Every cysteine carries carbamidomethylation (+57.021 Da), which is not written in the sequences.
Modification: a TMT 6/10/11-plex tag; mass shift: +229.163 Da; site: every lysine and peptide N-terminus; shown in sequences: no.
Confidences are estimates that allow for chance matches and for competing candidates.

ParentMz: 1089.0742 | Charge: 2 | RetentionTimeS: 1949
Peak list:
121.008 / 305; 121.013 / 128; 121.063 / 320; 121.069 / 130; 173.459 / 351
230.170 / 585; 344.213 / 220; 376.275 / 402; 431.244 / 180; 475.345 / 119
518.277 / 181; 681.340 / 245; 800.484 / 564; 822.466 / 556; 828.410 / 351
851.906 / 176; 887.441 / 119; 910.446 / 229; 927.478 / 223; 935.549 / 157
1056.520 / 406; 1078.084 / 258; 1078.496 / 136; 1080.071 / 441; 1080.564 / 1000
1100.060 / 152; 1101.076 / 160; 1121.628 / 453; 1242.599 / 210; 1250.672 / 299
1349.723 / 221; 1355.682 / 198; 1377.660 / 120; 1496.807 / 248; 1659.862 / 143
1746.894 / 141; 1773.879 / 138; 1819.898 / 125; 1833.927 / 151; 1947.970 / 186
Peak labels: no ion series assigned
First choice: none found
Neutral mass: 2176.134 Da

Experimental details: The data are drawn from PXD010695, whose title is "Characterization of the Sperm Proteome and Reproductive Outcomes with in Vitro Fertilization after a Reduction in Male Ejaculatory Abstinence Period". The material is from Homo sapiens. Experimental condition: material: sperm from semen; clinical group: normal. Cleavage enzyme: trypsin. Spectra were recorded on Orbitrap Fusion using HCD fragmentation.